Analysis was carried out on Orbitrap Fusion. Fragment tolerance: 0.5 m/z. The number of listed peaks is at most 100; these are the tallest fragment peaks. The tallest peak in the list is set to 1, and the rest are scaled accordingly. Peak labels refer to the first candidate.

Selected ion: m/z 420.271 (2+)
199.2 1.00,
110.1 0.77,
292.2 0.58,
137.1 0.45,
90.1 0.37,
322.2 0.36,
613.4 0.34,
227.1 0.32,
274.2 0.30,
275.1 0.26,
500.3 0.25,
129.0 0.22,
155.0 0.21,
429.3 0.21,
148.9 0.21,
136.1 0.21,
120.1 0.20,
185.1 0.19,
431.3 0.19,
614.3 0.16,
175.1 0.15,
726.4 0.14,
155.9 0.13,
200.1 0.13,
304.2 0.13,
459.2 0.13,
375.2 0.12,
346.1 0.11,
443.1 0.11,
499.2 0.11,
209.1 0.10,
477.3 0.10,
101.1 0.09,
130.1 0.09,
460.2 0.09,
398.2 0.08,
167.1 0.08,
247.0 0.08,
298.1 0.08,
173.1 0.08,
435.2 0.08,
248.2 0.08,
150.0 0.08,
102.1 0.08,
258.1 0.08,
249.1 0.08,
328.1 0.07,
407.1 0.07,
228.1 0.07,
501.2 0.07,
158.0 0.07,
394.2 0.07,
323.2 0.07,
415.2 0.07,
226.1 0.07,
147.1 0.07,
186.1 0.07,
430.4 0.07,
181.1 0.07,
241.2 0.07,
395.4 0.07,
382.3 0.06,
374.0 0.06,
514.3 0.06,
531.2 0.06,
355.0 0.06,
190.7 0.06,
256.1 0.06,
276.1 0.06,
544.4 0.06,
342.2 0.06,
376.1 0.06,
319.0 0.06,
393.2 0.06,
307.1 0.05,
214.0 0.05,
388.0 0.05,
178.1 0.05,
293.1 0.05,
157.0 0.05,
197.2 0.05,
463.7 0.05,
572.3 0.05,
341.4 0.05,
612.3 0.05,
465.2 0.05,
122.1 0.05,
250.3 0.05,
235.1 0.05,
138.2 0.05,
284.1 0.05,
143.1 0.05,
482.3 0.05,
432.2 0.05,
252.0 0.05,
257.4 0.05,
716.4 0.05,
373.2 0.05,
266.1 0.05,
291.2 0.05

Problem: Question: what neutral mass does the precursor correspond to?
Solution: Take the m/z, subtract 1.00728, multiply what remains by 2, and you get 838.527 Da.

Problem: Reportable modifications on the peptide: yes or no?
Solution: Yes. On the peptide: a heavy SILAC label on K7.

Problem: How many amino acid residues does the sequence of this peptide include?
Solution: Its length is 7 residues.

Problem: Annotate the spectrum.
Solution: 199.2: a(2)+ | 110.1: immonium H | 292.2: y(2)+ | 137.1: y(1)-H2O+ | 322.2: b(3)-H2O+ | 613.4: y(5)+ | 227.1: b(2)+ | 274.2: y(2)-H2O+ | 500.3: y(4)+ | 155.0: y(1)+ | 429.3: y(3)+ | 614.3: y(5)+ isotope | 726.4: y(6)+ | 209.1: b(2)-H2O+ | 501.2: y(4)+ isotope | 430.4: y(3)+ isotope | 393.2: b(4)-H2O+

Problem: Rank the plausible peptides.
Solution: LLLAHHK(+8.01)
Match confidence: 99%

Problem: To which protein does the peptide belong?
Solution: Exportin-6 (XPO6, Q96QU8), residues 94 to 100.

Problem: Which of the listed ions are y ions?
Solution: y1, y2, y3, y4, y5 and y6.